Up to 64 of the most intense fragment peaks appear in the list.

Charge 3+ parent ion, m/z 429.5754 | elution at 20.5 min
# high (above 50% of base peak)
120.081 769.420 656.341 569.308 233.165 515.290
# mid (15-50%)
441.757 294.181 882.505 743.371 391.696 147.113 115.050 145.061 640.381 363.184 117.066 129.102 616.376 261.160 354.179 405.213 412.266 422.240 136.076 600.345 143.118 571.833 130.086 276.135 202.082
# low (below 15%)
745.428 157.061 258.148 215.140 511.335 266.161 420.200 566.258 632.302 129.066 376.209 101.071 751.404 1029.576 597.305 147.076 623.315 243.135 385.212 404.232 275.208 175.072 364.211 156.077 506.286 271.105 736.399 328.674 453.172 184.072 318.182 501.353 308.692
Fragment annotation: 147.11 = y1 | 275.21 = y2 | 412.27 = y3 | 511.34 = y4 | 640.38 = y5 | 769.42 = y6 | 385.21 = y6^2+ | 882.51 = y7 | 441.76 = y7^2+ | 1029.58 = y8 | 515.29 = y8^2+ | 571.83 = y9^2+ | 600.35 = y10^2+ | 145.06 = b2 | 258.15 = b3 | 405.21 = b4 | 129.10 = y1-18 | 130.09 = y1-17 | 751.40 = y6-18 | 376.21 = y6-18^2+ | 506.29 = y8-18^2+ | 117.07 = a2 | 215.14 = int(LE-28) | 233.17 = int(LF-28) | 243.14 = int(LE) | 261.16 = int(LF) | 266.16 = int(HK) | 318.18 = int(GLF) | 120.08 = imm F
Best hit: SGLFLEEVHKK, 99%
Molecular formula: C59H95N15O17
Calculated mass: 1285.7030 Da
Intensity explained: 54%
Probably co-isolated: GGSSFQFK [z=2] - 115.05 = b2 | 202.08 = b3 | 294.18 = y2 | 422.24 = y3 | 569.31 = y4 | 656.34 = y5 | 743.37 = y6

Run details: Species in the dataset: Cellulophaga lytica and Pseudosulfitobacter pseudonitzschiae. Sample details: material: cells from agar colonies; medium: RMAR agar (1.2% agar). The digestion used trypsin. MS2 spectra: HCD, acquired on Orbitrap Exploris 480.